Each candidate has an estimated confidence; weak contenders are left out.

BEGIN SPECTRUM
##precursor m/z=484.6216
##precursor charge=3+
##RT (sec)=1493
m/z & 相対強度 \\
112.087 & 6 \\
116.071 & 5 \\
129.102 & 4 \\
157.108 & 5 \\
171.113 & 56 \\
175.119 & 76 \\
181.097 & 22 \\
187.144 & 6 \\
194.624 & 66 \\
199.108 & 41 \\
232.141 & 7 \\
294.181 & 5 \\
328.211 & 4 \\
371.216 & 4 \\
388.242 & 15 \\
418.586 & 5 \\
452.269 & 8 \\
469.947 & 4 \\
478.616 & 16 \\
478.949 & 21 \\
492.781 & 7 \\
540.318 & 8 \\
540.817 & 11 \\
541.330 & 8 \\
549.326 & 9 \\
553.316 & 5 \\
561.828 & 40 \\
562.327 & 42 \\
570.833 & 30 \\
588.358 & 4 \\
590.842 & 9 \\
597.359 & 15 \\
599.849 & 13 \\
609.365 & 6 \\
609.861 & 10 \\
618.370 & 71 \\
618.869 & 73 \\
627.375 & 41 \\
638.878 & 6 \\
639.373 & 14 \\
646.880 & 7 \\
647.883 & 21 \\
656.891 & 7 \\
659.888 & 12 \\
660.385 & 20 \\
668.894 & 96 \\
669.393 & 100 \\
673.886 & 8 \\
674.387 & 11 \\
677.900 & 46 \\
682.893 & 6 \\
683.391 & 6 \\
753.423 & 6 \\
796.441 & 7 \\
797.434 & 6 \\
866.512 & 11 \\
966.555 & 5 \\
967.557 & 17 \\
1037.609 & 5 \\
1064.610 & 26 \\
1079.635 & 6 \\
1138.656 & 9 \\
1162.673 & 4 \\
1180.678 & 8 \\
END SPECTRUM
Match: PTIGIRPTIDGRR
Certainty: fairly confident
Modified residues: none; Calculated mass: 1450.8368 Da; Precursor error: +4.2 ppm; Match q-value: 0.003; Protein: L-fucose isomerase (fucI, B2UN39); Protein positions: 6-18; Organism: Akkermansia muciniphila
Peak labels:
- imm R-NH3, 112.09
- y1-H2O, 157.11
- a2, 171.11
- y1, 175.12
- b2-H2O, 181.10
- y3 2+, 194.62
- b2, 199.11
- b3-H2O, 294.18
- y3-NH3, 371.22
- y3, 388.24
- y11 3+, 418.59
- y12 3+, 452.27
- prec-H2O 3+, 478.62
- prec-NH3 3+, 478.95
- y10-H2O 2+, 561.83
- y10-H2O 2+ M+1, 562.33
- y10 2+, 570.83
- y11-H2O 2+, 618.37
- y11-H2O 2+ M+1, 618.87
- y11 2+, 627.38
- b12 2+, 639.37
- y12-H2O 2+, 668.89
- y12-H2O 2+ M+1, 669.39
- y12 2+, 677.90
- y7-H2O, 796.44
- y7-NH3, 797.43
- b10, 1064.61

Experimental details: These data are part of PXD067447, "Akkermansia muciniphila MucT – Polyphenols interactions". The sample originates from Akkermansia muciniphila ATCC BAA-835. Recorded for this sample: strain: MucT (ATCC BAA-835); material: cells; medium: basal medium; treatment: vehicle control; time: 21 h. Proteins were subjected to digestion with trypsin. MS/MS on Orbitrap Exploris 480, fragmentation by HCD.